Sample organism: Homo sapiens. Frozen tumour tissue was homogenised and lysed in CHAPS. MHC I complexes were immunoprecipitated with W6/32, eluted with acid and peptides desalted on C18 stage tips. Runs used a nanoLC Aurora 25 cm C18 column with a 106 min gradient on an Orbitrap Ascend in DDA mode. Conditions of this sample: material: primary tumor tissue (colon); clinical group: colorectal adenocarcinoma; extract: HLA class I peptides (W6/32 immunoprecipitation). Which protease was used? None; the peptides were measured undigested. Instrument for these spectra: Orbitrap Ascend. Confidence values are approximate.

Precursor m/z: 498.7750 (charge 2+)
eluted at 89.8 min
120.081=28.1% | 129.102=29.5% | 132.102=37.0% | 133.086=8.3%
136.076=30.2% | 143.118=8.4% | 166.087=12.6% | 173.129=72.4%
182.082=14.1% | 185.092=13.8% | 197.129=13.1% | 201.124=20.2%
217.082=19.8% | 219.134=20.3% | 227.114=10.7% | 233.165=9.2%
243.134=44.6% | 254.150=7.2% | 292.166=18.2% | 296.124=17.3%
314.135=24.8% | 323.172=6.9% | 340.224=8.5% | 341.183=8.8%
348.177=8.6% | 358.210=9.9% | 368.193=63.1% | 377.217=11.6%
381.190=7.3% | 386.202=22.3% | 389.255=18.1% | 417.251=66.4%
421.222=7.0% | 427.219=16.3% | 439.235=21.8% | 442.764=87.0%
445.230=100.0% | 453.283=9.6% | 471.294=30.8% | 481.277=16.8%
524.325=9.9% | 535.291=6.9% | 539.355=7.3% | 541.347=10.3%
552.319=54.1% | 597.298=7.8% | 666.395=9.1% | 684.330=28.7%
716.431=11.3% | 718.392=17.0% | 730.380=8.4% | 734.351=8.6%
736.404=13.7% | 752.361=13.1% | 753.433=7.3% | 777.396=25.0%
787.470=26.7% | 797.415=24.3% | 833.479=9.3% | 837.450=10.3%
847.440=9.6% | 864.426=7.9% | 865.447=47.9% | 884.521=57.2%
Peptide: YKFLPSEL (prob. 0.99)
Modified residues: none
Chemical formula: C49H73N9O13
Calculated monoisotopic mass: 995.5328 Da
Precursor error: +2.7 ppm
Share of listed intensity explained: 40%
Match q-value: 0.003
Protein's organism: Homo sapiens
Residues the ladder does not order: none
Matched peaks: immonium F = 120.081, y1 = 132.102, immonium Y = 136.076, y2-H2O = 243.134, b2 = 292.166, internal PSE-H2O = 296.124, internal PSE = 314.135, y3 = 348.177, internal FLP = 358.210, internal KFL = 389.255, b3-H2O = 421.222, y4-H2O = 427.219, b3 = 439.235, y4 = 445.230, a4 = 524.325, b4-NH3 = 535.291, b4 = 552.319, b6-H2O = 718.392, b6 = 736.404, y7 = 833.479, a7 = 837.450, b7-H2O = 847.440, b7 = 865.447